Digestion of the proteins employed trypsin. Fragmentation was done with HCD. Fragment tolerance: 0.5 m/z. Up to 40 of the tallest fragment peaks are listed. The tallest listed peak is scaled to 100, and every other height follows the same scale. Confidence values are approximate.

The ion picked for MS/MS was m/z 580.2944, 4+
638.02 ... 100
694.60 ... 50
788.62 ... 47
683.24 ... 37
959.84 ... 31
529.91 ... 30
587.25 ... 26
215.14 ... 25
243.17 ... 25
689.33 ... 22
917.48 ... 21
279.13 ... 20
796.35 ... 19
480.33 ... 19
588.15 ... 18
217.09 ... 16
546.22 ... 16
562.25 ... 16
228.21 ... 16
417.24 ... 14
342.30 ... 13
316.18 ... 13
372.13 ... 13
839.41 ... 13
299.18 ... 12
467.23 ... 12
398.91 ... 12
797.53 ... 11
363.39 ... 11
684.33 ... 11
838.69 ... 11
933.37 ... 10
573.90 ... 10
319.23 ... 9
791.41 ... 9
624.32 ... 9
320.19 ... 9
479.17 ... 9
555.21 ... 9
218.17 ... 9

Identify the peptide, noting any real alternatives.
ANINTQTGMITDVYLHENRK
Match confidence: 99%

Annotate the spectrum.
299.18 → b3
342.30 → y5^2
398.91 → y6^2
417.24 → y3
480.33 → y7^2
529.91 → y8^2
546.22 → y4
587.25 → y9^2
624.32 → b6-H2O
638.02 → y10^2
683.24 → y5
684.33 → y5 isotope
694.60 → y11^2
788.62 → y13^2
796.35 → y6
797.53 → y6 isotope
839.41 → y14^2

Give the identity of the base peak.
The ion y10^2 gives the peak at m/z 638.02; it corresponds to the last 10 residues (TDVYLHENRK), charge 2+.

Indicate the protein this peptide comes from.
Uncharacterized protein YueH (yueH, O32093), residues 6 to 25.

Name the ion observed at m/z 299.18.
The peak at m/z 299.18 is assigned to b3, which represents the first 3 residues (ANI), charge 1+.